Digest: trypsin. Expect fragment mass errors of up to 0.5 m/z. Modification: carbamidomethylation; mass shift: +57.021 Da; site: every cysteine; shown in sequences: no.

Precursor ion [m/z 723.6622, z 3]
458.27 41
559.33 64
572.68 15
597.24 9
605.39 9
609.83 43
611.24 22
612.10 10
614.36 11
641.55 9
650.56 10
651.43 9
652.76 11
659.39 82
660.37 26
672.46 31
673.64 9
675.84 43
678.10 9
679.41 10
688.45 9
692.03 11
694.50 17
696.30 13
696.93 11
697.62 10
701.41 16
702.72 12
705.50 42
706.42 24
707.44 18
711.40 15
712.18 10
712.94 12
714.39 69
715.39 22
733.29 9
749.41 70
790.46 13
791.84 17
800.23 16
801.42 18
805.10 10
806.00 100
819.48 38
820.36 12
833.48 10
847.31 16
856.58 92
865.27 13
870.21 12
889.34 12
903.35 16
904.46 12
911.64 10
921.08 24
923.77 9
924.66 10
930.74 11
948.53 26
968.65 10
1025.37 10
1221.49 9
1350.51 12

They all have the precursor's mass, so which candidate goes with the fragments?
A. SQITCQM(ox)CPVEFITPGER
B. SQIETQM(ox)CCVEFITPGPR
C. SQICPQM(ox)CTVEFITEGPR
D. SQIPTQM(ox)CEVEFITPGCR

Candidate A: SQITCQM(ox)CPVEFITPGER. Counting the matched b and y ions gives 14 for A, 5 for B, 9 for C and 1 for D.

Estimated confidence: 0.99
Annotated peaks:
- y4, 458.27
- y5, 559.33
- b10²⁺, 611.24
- y6, 672.46
- y6 13C, 673.64
- b11²⁺, 675.84
- b12²⁺, 749.41
- y13²⁺, 790.46
- y7-H2O, 801.42
- b13²⁺, 806.00
- y7, 819.48
- y7 13C, 820.36
- b14²⁺, 856.58
- y15²⁺, 921.08
- y8, 948.53
- b8, 1025.37
- b10, 1221.49
- b11, 1350.51